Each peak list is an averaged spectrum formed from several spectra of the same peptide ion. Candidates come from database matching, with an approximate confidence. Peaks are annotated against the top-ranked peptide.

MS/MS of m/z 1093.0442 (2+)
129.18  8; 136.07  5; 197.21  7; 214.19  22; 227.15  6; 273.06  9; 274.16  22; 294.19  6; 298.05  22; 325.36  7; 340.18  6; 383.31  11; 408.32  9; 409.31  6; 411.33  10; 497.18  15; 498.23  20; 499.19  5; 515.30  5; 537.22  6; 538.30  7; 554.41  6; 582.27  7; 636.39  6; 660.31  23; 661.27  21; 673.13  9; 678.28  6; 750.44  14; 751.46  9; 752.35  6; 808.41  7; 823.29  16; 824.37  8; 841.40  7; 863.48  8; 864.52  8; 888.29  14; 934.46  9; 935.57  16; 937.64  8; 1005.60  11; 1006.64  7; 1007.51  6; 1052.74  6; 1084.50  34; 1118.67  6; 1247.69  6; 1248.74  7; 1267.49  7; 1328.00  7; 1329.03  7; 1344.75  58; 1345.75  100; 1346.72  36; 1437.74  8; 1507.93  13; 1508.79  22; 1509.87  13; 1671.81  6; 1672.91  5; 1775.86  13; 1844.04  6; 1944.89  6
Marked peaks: 294.19 -> y2 | 408.32 -> y3 | 537.22 -> y4 | 636.39 -> y5 | 750.44 -> y6 | 863.48 -> y7 | 934.46 -> y8 | 1005.60 -> y9 | 1118.67 -> y10 | 1247.69 -> y11 | 1344.75 -> y12 | 673.13 -> y12++ | 1507.93 -> y13 | 515.30 -> b5 | 678.28 -> b6 | 841.40 -> b7 | 129.18 -> y1-H2O | 325.36 -> b3-H2O | 383.31 -> b4-NH3 | 497.18 -> b5-H2O | 498.23 -> b5-NH3 | 660.31 -> b6-H2O | 823.29 -> b7-H2O | 214.19 -> a2 | 1084.50 -> precursor-H2O++ | 136.07 -> imm. Y | 499.19 -> b5-NH3 iso1 | 1006.64 -> y9 iso1
Putative peptide: QITGN[Deamidated]YYPELAALNVENFK, confident
Explained intensity: 44%
Backbone bonds with an ion: 13 of 18

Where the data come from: Taxonomy: Escherichia coli. Fragmentation technique: HCD. Expect fragment mass errors of up to 0.5 m/z.